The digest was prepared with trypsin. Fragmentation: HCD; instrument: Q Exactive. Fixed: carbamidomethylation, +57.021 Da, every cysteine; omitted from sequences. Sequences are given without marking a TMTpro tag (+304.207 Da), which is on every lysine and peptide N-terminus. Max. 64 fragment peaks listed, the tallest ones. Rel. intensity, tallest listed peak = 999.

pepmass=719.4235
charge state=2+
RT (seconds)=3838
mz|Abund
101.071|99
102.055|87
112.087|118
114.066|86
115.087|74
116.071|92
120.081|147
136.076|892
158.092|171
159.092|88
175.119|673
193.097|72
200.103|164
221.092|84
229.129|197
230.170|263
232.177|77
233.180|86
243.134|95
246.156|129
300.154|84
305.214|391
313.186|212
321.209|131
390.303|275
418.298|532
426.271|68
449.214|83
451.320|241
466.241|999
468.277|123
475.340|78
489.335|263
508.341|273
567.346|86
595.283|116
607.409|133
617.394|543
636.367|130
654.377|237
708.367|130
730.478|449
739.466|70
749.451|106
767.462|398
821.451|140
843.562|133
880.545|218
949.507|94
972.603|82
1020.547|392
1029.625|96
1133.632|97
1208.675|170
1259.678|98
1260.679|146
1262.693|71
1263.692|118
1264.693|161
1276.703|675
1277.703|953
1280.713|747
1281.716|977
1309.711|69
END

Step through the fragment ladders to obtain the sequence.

The precursor at m/z 719.4235, charge 2+, has a neutral mass of 1436.832 Da.

Reading the y ions from the C-terminus, with water plus a proton (19.018) as the start:
y1 175.119: +156.101 = R
y2 246.156: +71.037 = A
y4 466.241: +220.085 = tentatively G + Y, order unknown
y5 595.283: +129.042 = E
y6 708.367: +113.084 = L/I
y7 821.451: +113.084 = L/I
y8 949.507: +128.056 = Q
y9 1020.547: +71.040 = A
Remaining mass between the last y ion and MH+: 417.29 = L/I with the terminal +304.21

Beginning at a proton (1.007), read the b ions from the N-terminus:
b1 418.298: +417.291 = L/I with the terminal +304.21
b2 489.335: +71.037 = A
b3 617.394: +128.059 = Q
b4 730.478: +113.084 = L/I
b5 843.562: +113.084 = L/I
b6 972.603: +129.041 = E
b7 1029.625: +57.022 = G
From: last b ion; to: whole peptide (MH+ - H2O); difference: 390.20 = unidentified residues

The complement of y 246.156 lies 163.07 from b 1029.625: Y

We match the spectrum to LAQLLEGYAR, calculated mass 1436.831 Da. Caveat: nothing in these steps tells L from I.

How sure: 99%
Peak labels:
466.241 y4
136.076 imm. Y
175.119 y1
617.394 b3
418.298 b1
730.478 b4
1020.547 y9
305.214 intact tag
390.303 a1
489.335 b2
313.186 internal-AQL
229.129 y2-NH3
158.092 y1-NH3
200.103 internal-AQ
821.451 y7
843.562 b5
708.367 y6
246.156 y2
112.087 imm. R-NH3
595.283 y5
101.071 imm. Q
1029.625 b7
243.134 internal-LE
949.507 y8
102.055 imm. E
300.154 internal-LEG
221.092 internal-GY
449.214 y4-NH3
972.603 b6
193.097 internal-GY-CO
426.271 internal-AQLL